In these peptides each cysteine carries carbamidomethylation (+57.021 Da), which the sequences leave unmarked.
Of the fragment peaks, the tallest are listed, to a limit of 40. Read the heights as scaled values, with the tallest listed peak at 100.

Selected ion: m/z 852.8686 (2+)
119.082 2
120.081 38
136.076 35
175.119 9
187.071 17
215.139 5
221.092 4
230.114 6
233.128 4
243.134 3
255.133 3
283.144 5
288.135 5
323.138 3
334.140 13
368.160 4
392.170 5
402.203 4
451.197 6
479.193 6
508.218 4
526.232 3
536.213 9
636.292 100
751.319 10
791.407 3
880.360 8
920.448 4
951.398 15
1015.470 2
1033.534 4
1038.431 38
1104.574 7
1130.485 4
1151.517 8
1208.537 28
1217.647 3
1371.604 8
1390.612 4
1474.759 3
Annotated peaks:
| m/z | ion |
|---|---|
| 175.119 | y1 +R |
| 392.170 | y3 +GC |
| 636.292 | y5 +PF |
| 751.319 | y6 +D |
| 880.360 | y7 +E |
| 951.398 | y8 +A |
| 1038.431 | y9 +S |
| 1151.517 | y10 +L |
| 1208.537 | y11 +G |
| 1371.604 | y12 +Y |
| 187.071 | b2 +EG |
| 334.140 | b3 +F |
| 479.193 | b4-H2O |
| 536.213 | b5-H2O |
| 221.092 | int YG |
| 368.160 | int GFY |
| 120.081 | imm(F) |
| 136.076 | imm(Y) |
Candidates:
1. EGFYGLSAEDPFGCR (prob. 99%)
Mods: only the fixed ones
Bonds covered: 11 of 14
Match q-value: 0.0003
Protein: Laminin subunit beta-1 (LAMB1, A0A8C0PGS7)
Protein's organism: Canis lupus
Observed mass: 1703.723 Da
Order not fixed by the main ion series: E1-G2, P11-F12, G13-C14

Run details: The specimen is from Canis lupus familiaris. Experimental condition: strain: adipose-derived mesenchymal stem cells; material: secretome (conditioned culture medium); health: healthy donor; medium: serum-free DMEM low glucose, 48 h; extract: TCA/deoxycholate protein precipitation, trypsin digest. The digest was prepared with trypsin. The instrument used was Q Exactive Plus.